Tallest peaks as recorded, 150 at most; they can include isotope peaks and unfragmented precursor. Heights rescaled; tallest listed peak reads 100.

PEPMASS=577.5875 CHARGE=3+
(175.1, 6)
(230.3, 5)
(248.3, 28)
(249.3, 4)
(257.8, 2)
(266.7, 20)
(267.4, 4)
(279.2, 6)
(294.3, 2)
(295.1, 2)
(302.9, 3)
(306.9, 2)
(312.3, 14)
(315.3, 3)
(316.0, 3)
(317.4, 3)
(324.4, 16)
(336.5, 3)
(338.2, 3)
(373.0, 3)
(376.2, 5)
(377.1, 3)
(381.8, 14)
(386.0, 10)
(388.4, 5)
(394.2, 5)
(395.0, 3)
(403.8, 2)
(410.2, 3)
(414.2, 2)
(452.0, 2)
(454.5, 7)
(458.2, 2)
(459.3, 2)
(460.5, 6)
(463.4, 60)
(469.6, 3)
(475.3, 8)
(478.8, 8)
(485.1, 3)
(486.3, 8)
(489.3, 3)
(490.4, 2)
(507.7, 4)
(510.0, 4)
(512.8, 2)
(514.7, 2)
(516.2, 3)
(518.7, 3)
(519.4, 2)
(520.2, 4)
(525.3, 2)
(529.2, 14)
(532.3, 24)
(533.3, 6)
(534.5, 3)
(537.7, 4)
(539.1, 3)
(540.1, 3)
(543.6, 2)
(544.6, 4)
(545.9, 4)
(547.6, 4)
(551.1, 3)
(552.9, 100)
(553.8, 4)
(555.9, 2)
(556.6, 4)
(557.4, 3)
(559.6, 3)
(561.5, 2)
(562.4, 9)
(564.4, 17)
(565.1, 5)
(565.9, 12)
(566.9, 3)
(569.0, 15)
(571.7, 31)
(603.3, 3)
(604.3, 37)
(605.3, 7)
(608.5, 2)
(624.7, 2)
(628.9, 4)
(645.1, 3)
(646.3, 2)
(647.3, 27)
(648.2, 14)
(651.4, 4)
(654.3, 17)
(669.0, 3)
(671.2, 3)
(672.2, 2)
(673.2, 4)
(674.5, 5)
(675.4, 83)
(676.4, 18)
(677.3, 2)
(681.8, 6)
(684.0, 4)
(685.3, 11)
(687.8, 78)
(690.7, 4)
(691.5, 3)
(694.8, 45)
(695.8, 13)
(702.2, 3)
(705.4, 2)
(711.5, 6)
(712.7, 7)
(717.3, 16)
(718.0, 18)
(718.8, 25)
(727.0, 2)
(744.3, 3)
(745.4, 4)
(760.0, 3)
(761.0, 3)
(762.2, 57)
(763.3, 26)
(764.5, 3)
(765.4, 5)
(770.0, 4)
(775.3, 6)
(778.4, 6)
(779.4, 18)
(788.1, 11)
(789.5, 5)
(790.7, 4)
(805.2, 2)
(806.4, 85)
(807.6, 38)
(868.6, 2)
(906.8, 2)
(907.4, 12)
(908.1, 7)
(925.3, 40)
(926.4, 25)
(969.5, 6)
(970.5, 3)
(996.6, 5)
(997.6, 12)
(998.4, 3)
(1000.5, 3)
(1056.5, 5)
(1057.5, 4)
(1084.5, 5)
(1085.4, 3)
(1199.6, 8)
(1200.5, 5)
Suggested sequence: [TMT6plex]-VC[Carbamidomethyl]DAMYDDGYHR
Est. probability: 99%
Runners-up: none close
PTMs: a TMT 6/10/11-plex tag on the N-terminus and carbamidomethylation on C2
Formula: C70[13C]4H108N19[15N]O24S2
Monoisotopic mass: 1729.7391 Da
Mass error: +0.9 ppm
Explained intensity: 44%
Cleavages seen: 9 of 11
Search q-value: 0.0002
Protein: Methyltransferase type 11 domain-containing protein (PAPYR_1754, A0ABQ8UU93)
Position in protein: 76-87
Taxon: Paratrimastix pyriformis
Fragment matches: 175.1 y1 | 266.7 y4++ | 324.4 y5++ | 381.8 y6++ | 463.4 y7++ | 475.3 y3 | 489.3 b2 | 529.2 y8++ | 532.3 y4 | 533.3 y4 M+1 | 564.4 y9++ | 571.7 precursor-H2O+++ | 604.3 b3 | 605.3 b3 M+1 | 647.3 y5 | 648.2 y5 M+1 | 675.4 b4 | 676.4 b4 M+1 | 762.2 y6 | 763.3 y6 M+1 | 806.4 b5 | 925.3 y7 | 926.4 y7 M+1 | 969.5 b6 | 970.5 b6 M+1 | 1084.5 b7 | 1085.4 b7 M+1 | 1199.6 b8 | 1200.5 b8 M+1

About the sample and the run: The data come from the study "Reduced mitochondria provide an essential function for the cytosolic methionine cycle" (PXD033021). Organism(s): Paratrimastix pyriformis. Sample details: material: cells; tmt channels: differential centrifugation subcellular fractions (LOPIT). Enzyme: trypsin. The spectra come from Orbitrap Fusion, and fragmentation was by CID. Fragment tolerance: 0.5 m/z.